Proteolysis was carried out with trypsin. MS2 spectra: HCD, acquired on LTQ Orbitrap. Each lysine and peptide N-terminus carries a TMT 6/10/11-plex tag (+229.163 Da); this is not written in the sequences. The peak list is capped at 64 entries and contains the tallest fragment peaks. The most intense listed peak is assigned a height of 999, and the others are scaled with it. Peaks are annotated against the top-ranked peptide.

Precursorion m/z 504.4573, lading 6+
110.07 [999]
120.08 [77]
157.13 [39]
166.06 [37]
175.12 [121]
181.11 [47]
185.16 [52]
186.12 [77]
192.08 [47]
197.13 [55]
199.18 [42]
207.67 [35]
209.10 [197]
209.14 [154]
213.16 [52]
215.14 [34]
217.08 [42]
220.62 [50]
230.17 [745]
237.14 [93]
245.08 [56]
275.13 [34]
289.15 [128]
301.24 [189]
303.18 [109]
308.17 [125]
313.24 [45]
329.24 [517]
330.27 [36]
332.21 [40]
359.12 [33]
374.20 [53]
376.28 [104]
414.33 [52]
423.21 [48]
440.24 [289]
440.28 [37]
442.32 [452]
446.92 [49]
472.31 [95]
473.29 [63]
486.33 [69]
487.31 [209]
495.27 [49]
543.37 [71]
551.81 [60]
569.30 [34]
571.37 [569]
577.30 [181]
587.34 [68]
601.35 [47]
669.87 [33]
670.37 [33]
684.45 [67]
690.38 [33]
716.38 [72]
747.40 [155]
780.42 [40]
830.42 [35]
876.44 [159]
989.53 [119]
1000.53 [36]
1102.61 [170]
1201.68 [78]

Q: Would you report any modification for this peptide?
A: No modifications to list.

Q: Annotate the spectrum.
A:
175.12: y1+ +R
303.18: y2+ +Q
440.24: y3+ +H
220.62: y3++
577.30: y4+ +H
289.15: y4++
690.38: y5+ +L
747.40: y6+ +G
374.20: y6++
876.44: y7+ +E
989.53: y8+ +L
495.27: y8++
1102.61: y9+ +L
551.81: y9++
1201.68: y10+ +V
601.35: y10++
669.87: y11++ +H
446.92: y11+++
329.24: b1+ +V
442.32: b2+ +I
571.37: b3+ +E
684.45: b4+ +L
423.21: y3-NH3+
301.24: a1+
414.33: a2+
543.37: a3+
181.11: internal AH-CO
185.16: internal VL-CO
209.10: internal AH
209.14: internal HV-CO
213.16: internal VL
217.08: internal DE-CO
237.14: internal HV
245.08: internal DE
275.13: internal HH
308.17: internal VAH
359.12: internal DEN
472.31: internal NK
473.29: internal KD
587.34: internal NKD
716.38: internal NKDE
110.07: H immonium
230.17: cleaved tag
670.37: y11++ isotope

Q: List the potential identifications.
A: VIELNKDENVAHVLLEGLHHQR
Chance of being right: 0.99

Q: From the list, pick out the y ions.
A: y1, y2, y3, y4, y5, y6, y7, y8, y9, y10 and y11.

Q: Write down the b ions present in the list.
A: b1, b2, b3 and b4.

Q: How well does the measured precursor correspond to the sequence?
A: The m/z calculates to 504.4560, so the error is +2.5 ppm.